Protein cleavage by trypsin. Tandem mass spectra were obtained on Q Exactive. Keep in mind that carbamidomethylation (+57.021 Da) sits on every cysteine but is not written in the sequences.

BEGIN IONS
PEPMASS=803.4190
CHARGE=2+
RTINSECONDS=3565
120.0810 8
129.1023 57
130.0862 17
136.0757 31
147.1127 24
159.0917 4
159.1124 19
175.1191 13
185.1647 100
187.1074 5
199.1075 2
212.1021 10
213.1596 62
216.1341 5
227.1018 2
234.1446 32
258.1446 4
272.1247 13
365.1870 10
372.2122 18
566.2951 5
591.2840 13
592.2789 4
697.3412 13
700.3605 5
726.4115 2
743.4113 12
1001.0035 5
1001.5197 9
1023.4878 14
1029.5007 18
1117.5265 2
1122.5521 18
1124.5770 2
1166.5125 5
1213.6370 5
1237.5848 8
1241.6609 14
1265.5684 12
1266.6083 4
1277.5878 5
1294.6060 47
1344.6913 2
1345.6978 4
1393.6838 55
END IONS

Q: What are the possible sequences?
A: LVVGDVFREPEMSK
Posterior probability: 0.99
Other contenders: none

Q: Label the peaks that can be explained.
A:
147.1127: y1
234.1446: y2
365.1870: y3
591.2840: y5
1023.4878: y8
1122.5521: y9
1237.5848: y10
1294.6060: y11
1393.6838: y12
697.3412: y12²⁺
213.1596: b2
1241.6609: b11
129.1023: y1-H2O
130.0862: y1-NH3
216.1341: y2-H2O
1277.5878: y11-NH3
185.1647: a2
199.1075: int(EP-CO)
227.1018: int(EP)
272.1247: int(VGD)
120.0810: immonium F

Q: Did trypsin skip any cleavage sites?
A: 1 left uncut: after R8.

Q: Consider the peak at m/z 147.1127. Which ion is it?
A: m/z 147.1127 = y1; the last residue (K), charge 1+.

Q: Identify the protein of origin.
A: Transmembrane 9 superfamily member 12 (TMN12, F4JRE0), residues 338 to 351 (shared; other genes: 2).